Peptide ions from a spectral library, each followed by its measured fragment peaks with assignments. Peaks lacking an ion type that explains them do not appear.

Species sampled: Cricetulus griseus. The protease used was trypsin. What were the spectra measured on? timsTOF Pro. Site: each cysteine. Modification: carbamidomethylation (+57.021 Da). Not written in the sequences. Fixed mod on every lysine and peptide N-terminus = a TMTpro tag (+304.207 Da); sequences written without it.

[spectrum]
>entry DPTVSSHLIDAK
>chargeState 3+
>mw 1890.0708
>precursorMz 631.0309
|m/z|I(rel)|label|
|---|---|---|
|110.072|100|Imm-H|
|420.241|28|b1|
|451.317|4|y1|
|522.355|13|y2|
|590.340|4|a3|
|600.327|11|b3-H2O|
|618.339|20|b3|
|637.380|23|y3|
|685.370|3|b10++|
|689.413|5|a4|
|699.394|3|b4-H2O|
|717.409|13|b4|
|750.466|22|y4|
|786.429|8|b5-H2O|
|804.437|16|b5|
|863.542|14|y5|
|873.462|23|b6-H2O|
|891.471|32|b6|
|1000.603|8|y6|
|1141.622|3|b8|
Certainty: very high, 99%

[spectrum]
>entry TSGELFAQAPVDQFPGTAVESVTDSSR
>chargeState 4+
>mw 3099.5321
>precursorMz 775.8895
|m/z|I(rel)|label|
|---|---|---|
|120.082|100|Imm-F|
|155.083|18|internal-PG|
|312.158|7|internal-PVD|
|343.161|8|internal-VDQ|
|349.181|6|y3|
|440.216|7|internal-PVDQ|
|464.211|4|y4|
|550.322|4|b3|
|565.258|19|y5|
|651.363|4|a4|
|664.328|9|y6|
|679.359|69|b4|
|684.336|4|internal-PVDQFP|
|751.359|30|y7|
|792.444|78|b5|
|880.403|29|y8|
|939.511|25|b6|
|979.476|14|y9|
|1010.551|17|b7|
|1138.598|7|b8|
|1190.556|3|y12-H2O|
|1208.563|4|y12|
|1209.633|16|b9|
|1305.628|9|y13|
Certainty: very high, 99%

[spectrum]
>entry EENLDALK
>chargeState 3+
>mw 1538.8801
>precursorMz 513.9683
|m/z|I(rel)|label|
|---|---|---|
|434.257|46|b1|
|451.318|81|y1|
|535.310|28|a2|
|545.293|7|b2-H2O|
|563.297|79|b2|
|564.405|43|y2|
|635.435|7|y3|
|649.348|43|a3|
|660.318|16|b3-NH3|
|677.343|100|b3|
|732.461|5|y4-H2O|
|750.480|9|y4|
|888.434|10|b5-NH3|
|905.454|18|b5|
Certainty: very high, 99%